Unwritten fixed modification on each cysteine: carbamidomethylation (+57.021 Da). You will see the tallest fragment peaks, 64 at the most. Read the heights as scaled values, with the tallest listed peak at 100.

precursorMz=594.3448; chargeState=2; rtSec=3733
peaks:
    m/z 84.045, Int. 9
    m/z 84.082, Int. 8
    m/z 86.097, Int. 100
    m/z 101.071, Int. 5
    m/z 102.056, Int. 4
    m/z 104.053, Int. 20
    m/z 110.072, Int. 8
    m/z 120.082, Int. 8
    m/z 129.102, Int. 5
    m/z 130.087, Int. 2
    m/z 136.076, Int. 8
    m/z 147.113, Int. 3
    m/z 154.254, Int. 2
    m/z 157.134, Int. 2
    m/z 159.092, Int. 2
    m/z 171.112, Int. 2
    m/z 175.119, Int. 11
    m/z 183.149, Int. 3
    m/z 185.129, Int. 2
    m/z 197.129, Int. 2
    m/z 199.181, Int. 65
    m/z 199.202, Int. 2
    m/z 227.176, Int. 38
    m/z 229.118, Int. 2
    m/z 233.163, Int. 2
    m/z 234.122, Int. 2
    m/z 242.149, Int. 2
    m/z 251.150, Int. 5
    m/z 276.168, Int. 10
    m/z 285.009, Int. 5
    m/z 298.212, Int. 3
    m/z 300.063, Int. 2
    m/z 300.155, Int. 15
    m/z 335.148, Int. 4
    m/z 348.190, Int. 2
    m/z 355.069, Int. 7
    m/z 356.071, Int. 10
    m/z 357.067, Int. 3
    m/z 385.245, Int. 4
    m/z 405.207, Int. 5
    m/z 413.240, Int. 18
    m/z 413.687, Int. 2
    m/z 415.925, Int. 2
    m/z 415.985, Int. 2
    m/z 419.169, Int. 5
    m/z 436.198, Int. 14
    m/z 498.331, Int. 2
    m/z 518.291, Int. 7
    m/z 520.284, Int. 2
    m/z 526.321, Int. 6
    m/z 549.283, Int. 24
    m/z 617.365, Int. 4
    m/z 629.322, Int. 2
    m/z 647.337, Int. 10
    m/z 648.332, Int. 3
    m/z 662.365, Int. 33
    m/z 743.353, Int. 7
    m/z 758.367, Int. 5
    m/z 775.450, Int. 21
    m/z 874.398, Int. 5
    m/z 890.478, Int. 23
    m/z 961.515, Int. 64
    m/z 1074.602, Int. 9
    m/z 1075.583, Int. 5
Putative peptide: ILADILITCR (secure, 99%)
Modifications: only the fixed ones; Formula: C52H94N14O15S; Monoisotopic mass: 1186.6744 Da; Mass error: +0.6 ppm; Intensity explained: 70%
Labelled peaks: {"Imm-L/I": 86.10, "int(LA-CO)": 157.13, "y1": 175.12, "int(LA)": 185.13, "a2": 199.18, "b2": 227.18, "int(DI)": 229.12, "b3": 298.21, "int(LAD)": 300.16, "y2": 335.15, "a4": 385.25, "b4": 413.24, "y3-NH3": 419.17, "y3": 436.20, "a5": 498.33, "b5": 526.32, "y4": 549.28, "y5": 662.37, "y6": 775.45, "y7": 890.48, "y8": 961.52, "y9": 1074.60}

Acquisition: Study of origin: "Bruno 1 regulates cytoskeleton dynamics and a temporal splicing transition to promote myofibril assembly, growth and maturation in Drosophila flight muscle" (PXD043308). Source organism: Drosophila melanogaster. Sample conditions: material: flight muscle. Proteolysis was carried out with trypsin. Data were collected with HCD fragmentation on Q Exactive HF.